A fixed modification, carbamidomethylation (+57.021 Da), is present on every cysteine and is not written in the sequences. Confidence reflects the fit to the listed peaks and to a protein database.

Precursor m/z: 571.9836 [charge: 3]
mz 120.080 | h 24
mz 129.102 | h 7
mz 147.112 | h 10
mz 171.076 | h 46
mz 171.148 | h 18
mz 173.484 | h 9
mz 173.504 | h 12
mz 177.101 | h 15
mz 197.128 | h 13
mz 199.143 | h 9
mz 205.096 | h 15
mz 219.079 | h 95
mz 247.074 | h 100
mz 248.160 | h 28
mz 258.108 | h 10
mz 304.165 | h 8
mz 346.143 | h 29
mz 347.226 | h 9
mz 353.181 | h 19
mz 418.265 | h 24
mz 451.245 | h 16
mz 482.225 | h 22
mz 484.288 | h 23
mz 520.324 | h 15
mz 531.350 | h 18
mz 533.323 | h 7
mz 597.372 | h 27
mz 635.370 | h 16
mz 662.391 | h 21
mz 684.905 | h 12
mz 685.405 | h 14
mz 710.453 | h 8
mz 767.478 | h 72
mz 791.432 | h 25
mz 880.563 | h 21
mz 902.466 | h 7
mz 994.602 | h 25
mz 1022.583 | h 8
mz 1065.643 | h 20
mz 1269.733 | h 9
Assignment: DMVVGFANLGILHVTK [0.99]
Modifications: none | Molecular formula: C78H128N20O21S | Monoisotopic mass: 1712.9284 Da | Bond coverage: 13 of 15 | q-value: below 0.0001 | Protein: Nuclear factor NF-kappa-B p105 subunit (Nfkb1, P25799) | Location: 129-144
What each peak is:
247.074	b2
219.079	a2
767.478	y7
346.143	b3
248.160	y2
597.372	y5
994.602	y9
120.080	imm F
484.288	y4
880.563	y8
1065.643	y10
171.148	internal VV-CO
635.370	y12^2+
177.101	internal GF-CO
205.096	internal GF
685.405	y13^2+ isotope
684.905	y13^2+
147.112	y1
347.226	y3
1269.733	y12
199.143	internal VV
304.165	internal VGF
710.453	y6
533.323	y10^2+
129.102	y1-H2O

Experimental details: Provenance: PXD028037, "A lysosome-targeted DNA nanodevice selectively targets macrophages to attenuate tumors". The origin of the sample is Mus musculus. The proteins underwent trypsin digestion. Instrument: Orbitrap Fusion Lumos, HCD.